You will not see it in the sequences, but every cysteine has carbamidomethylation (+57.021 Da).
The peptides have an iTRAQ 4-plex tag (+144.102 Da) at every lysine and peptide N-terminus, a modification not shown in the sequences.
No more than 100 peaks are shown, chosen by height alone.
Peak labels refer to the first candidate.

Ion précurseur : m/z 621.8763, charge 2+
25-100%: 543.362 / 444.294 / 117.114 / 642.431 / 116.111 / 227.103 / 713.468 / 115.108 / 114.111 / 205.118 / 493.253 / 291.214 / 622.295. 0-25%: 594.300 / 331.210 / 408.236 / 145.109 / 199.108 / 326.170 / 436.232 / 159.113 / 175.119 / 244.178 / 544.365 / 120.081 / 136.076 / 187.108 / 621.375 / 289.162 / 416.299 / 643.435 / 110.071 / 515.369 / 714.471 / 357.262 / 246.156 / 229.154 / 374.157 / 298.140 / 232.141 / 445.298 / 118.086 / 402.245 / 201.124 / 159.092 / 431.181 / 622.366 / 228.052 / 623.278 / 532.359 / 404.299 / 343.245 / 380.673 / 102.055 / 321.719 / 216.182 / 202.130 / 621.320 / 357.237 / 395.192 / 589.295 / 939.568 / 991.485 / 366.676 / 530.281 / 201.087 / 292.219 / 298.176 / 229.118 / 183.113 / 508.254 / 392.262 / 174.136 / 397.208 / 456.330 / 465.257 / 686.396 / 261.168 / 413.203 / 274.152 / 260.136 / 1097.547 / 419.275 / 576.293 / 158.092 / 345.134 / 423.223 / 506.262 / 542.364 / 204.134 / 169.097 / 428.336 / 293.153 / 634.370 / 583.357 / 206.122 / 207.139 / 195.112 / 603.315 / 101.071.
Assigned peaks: 543.362 (b4), 444.294 (b3), 117.114 (reporter), 642.431 (b5), 116.111 (reporter), 713.468 (b6), 115.108 (reporter), 114.111 (reporter), 205.118 (y2), 331.210 (b2), 145.109 (intact tag), 326.170 (int(PEV)), 544.365 (b4 13C), 187.108 (y2-H2O), 416.299 (a3), 643.435 (b5 13C), 515.369 (a4), 714.471 (b6 13C), 298.140 (int(APE)), 232.141 (b1), 445.298 (b3 13C), 118.086 (y1), 102.055 (imm(E)), 939.568 (b8), 530.281 (y5), 397.208 (int(VAPE)), 413.203 (int(PEVS)), 206.122 (y2 13C)
Ranking: {"SVLVVAPEVSV": "99%"}
Modifications: only the fixed ones
Molecular formula: C54[13C]3H99N12[15N]O17
Error: +2.2 ppm
Intensity explained: 54%
Bond coverage: 9 of 10
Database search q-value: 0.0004
Source protein: Protein 4.2 (Epb42, P49222)
Order not fixed by the main ion series: P7-E8

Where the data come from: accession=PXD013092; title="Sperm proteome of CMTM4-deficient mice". Origin (species): Mus musculus. Sample conditions: material: sperm; itraq mix: Cmtm4 knockout and wild type. Enzyme: trypsin. Acquired on Q Exactive.